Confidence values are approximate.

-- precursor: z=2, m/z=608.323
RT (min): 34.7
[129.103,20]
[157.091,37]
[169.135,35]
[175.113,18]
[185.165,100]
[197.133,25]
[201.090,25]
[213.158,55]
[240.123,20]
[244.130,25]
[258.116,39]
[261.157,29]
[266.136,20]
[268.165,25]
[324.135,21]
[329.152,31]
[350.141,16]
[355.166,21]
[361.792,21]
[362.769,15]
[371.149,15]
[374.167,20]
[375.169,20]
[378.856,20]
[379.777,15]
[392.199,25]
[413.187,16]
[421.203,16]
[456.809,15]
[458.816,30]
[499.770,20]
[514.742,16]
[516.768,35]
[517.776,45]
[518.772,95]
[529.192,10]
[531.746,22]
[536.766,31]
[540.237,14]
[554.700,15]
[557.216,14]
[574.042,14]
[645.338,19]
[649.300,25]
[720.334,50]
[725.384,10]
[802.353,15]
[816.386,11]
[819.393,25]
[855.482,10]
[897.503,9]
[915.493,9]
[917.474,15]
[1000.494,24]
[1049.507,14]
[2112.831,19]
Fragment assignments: a2 185.165; b2 213.158; y6 720.334; y2 261.157; y2-17 244.130; int(PVA) 268.165; y3 392.199; y5 649.300; y7 819.393; y1-18 129.103; y3-17 375.169
Sequence: LVSPVAEQMNK
Estimated probability: 0.99
Mods: none
Calculated monoisotopic mass: 1214.6329 Da
Intensity explained: 29%
Cleavages seen: 6 of 10
Protein: Hydrolase (Cgl0782, Q8NS97)
Protein positions: 151-161
Species: Corynebacterium glutamicum
Measured neutral mass: 1214.631 Da
Order not fixed by the main ion series: L1-V2, S3-P4, E7-Q8, N10-K11

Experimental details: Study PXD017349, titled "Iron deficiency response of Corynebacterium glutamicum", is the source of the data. Sample organism: Corynebacterium glutamicum ATCC 13032. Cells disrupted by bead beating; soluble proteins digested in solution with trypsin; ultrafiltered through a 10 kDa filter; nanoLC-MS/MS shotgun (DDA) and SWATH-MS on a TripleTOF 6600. Experimental condition: strain: ATCC 13032; genotype: wild type; material: cells; medium: glucose minimal medium; time: late exponential phase; treatment: regular iron; dose: 36 µM iron. Digestion was done with trypsin. Tandem mass spectra were obtained on TripleTOF 6600.